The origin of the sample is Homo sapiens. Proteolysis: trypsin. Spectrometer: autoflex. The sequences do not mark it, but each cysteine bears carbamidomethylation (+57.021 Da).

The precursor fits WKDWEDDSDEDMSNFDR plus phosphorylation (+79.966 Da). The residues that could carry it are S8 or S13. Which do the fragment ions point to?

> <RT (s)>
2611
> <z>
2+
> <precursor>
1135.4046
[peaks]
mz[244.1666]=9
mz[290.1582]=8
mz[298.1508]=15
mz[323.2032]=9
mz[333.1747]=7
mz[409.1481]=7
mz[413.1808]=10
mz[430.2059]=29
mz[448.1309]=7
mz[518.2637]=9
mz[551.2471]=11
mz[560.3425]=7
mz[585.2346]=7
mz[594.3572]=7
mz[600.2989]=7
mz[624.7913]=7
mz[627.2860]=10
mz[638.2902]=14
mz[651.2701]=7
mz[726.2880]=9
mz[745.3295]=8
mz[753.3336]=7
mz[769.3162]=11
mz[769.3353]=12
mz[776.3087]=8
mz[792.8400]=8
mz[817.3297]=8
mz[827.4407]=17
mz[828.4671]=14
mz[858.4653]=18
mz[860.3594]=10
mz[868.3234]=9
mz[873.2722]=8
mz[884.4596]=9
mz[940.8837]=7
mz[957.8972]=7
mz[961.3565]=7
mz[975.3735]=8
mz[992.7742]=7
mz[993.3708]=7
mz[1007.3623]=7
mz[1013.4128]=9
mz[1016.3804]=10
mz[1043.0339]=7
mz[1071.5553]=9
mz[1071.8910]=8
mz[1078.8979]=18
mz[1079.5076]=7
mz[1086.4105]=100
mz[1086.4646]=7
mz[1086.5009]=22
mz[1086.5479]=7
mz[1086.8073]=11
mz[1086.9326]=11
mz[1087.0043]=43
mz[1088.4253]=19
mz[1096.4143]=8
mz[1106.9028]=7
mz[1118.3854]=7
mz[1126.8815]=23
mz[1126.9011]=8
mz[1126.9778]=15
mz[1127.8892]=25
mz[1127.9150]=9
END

S8 fits y5 at 638.2902, y6 at 769.3353 and y8 at 1013.4128; the alternative, S13, fails to. Assigned site S8: WKDWEDDS(ph)DEDMSNFDR.

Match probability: 99%
Fragment assignments:
b2-17	298.1508
b3-17	413.1808
b3	430.2059
y4	551.2471
y5	638.2902
b5	745.3295
y6	769.3353
b6	860.3594
b14-98^2	868.3234
b7	975.3735
y16-98^2	993.3708
y8	1013.4128
precursor-98^2	1086.4105
precursor-17^2	1126.8815